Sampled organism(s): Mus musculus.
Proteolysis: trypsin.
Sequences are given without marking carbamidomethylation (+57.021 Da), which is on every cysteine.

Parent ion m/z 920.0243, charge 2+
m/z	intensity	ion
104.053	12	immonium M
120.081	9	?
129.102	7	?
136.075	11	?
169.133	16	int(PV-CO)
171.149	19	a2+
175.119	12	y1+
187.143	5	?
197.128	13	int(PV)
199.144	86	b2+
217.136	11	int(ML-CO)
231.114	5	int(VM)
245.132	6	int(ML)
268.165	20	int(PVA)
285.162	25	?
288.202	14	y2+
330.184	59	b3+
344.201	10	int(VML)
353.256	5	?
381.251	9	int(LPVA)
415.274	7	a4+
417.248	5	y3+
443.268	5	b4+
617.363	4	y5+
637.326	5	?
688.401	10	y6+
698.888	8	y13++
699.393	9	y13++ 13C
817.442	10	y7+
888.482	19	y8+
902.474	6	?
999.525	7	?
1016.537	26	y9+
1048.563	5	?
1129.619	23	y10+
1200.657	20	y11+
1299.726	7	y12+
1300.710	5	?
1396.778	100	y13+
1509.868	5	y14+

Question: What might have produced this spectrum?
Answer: VVMLPVAIQAEATVELR, probability 99%